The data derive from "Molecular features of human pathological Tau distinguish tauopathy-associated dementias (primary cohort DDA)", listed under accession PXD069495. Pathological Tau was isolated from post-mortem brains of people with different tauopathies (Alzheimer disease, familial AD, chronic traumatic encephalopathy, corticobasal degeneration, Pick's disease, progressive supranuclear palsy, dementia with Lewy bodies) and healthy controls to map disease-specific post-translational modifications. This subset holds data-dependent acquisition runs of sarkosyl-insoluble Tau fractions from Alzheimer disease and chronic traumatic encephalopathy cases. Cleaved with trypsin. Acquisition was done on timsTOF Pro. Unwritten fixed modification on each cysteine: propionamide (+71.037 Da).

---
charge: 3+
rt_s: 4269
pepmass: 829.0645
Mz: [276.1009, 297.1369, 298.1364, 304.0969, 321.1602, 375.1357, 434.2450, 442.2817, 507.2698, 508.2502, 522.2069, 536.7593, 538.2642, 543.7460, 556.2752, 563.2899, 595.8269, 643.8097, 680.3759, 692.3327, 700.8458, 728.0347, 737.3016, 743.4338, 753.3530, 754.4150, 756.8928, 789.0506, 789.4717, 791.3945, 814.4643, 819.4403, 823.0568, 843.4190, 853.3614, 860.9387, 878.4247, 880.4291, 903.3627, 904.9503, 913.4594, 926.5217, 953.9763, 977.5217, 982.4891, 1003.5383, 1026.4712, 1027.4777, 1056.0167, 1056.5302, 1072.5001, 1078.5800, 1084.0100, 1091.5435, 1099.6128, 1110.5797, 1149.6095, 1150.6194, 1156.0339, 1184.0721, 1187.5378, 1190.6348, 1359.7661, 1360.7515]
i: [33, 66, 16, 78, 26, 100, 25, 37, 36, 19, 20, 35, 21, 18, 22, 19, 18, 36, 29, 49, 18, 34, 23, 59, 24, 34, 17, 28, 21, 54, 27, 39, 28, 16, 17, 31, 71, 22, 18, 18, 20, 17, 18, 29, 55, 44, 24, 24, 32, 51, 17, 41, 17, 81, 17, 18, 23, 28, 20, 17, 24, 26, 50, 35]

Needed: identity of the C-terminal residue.
The residue is lysine (K).

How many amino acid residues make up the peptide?
It contains 21 residues.

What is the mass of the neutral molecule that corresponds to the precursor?
2484.172 Da, found by subtracting 1.00728 from the m/z and multiplying the difference by 3.

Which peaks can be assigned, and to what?
321.1602	y2
434.2450	y3
563.2899	y4
692.3327	y5
791.3945	y6
878.4247	y7
508.2502	y8^2
1072.5001	y9
536.7593	y9^2
1187.5378	y10
643.8097	y11^2
756.8928	y13^2
860.9387	y15^2
953.9763	y16^2
982.4891	y17^2
1056.0167	y18^2
1091.5435	y19^2
728.0347	y19^3
304.0969	b2
375.1357	b3
522.2069	b4
543.7460	b9^2
1026.4712	b18^2
276.1009	a2
823.0568	p-H2O^3

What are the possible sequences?
1. CEAFGWHAIIVDGHSVEELCK (0.99)